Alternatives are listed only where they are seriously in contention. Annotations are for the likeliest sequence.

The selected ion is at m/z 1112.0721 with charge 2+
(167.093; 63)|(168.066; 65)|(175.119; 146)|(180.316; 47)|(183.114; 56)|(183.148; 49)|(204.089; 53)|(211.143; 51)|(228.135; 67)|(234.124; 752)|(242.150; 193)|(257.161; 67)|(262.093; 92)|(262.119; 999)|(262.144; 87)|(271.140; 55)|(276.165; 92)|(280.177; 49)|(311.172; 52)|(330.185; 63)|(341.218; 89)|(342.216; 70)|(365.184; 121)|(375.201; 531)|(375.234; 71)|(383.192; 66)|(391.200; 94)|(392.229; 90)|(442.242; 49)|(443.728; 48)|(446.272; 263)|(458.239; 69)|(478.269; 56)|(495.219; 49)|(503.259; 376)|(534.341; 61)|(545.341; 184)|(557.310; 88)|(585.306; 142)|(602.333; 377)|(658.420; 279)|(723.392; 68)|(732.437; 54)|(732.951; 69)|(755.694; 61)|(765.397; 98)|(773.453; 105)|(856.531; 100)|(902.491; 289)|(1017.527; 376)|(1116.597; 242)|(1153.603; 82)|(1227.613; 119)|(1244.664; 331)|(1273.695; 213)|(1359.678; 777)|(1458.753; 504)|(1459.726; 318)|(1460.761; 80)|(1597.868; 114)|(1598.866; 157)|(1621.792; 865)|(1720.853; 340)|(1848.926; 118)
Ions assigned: 175.119 (y1), 276.165 (y2), 375.234 (y3), 446.272 (y4), 545.341 (y5), 658.420 (y6), 773.453 (y7), 902.491 (y8), 1017.527 (y9), 1116.597 (y10), 1244.664 (y11), 1359.678 (y12), 1458.753 (y13), 1621.792 (y14), 1720.853 (y15), 262.119 (b2), 375.201 (b3), 503.259 (b4), 602.333 (b5), 765.397 (b6), 1848.926 (b16), 1227.613 (y11-NH3), 585.306 (b5-NH3), 234.124 (a2), 228.135 (int(QV)), 242.150 (int(IQ)), 341.218 (int(IQV)), 391.200 (int(QVY))
Shortlist: {"[Carbamidomethyl]-GFIQVYVDQVDEDIVAVTR": 0.75}

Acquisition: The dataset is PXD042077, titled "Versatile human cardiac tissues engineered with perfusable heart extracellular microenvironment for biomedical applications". The sample was obtained from Sus scrofa domesticus. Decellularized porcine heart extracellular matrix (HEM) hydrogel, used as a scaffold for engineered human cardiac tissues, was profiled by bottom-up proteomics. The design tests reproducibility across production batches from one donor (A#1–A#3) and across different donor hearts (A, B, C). The sample: material: decellularized heart extracellular matrix hydrogel. Digestion was done with trypsin. Data were collected with HCD fragmentation on Q Exactive HF.